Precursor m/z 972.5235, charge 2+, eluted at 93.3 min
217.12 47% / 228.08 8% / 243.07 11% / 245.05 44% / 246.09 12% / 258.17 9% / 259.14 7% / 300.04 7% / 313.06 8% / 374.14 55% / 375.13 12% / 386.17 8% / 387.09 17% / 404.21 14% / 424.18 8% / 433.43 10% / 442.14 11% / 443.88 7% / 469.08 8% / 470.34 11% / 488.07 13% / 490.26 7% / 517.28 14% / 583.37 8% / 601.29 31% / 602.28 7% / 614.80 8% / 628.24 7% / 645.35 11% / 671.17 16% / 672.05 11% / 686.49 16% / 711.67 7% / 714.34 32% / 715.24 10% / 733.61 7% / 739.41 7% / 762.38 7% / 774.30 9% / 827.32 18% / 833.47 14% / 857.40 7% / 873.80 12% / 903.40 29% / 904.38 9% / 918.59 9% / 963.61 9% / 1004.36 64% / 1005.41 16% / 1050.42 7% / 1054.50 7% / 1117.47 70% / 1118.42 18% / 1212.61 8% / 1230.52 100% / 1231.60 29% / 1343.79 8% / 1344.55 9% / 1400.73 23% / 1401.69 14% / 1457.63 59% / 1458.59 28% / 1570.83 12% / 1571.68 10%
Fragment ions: y3 +QEK at 404.21, y4 +I at 517.28, y5 +Q at 645.35, y6 +E at 774.30, y7 +E at 903.40, y8 +T at 1004.36, y9 +L at 1117.47, y10 +L at 1230.52, y11 +I at 1343.79, y12 +G at 1400.73, y13 +G at 1457.63, y14 +I at 1570.83, b2 +ML at 245.05, b3 +E at 374.14, b6 +IGG at 601.29, b7 +I at 714.34, b8 +L at 827.32, y2-H2O at 258.17, y3-H2O at 386.17, y3-NH3 at 387.09, y5-NH3 at 628.24, y10-H2O at 1212.61, b2-NH3 at 228.08, b4-H2O at 469.08, b6-H2O at 583.37, a2 at 217.12, precursor-H2O++ at 963.61, b3 iso1 at 375.13, b6 iso1 at 602.28, b7 iso1 at 715.24, y7 iso1 at 904.38, y8 iso1 at 1005.41, y9 iso1 at 1118.42, y10 iso1 at 1231.60, y12 iso1 at 1401.69, y13 iso1 at 1458.59, y14 iso1 at 1571.68
Assignment: MLEIGGILLTEEQIQEK
Chance of being right: 0.99
Modifications: none; Formula: C85H146N20O29S; Explained intensity: 77%; Bonds covered: 13 of 16; Taxon: Filifactor alocis; Measured neutral mass: 1943.032 Da; Order not fixed by the main ion series: M1-L2, Q15-K17

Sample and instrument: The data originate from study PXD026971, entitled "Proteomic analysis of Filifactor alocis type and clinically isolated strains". Sample origin: Filifactor alocis. Digestion protease: trypsin. Measured on Orbitrap Fusion (HCD). Fragment m/z values are accurate only to about 0.5.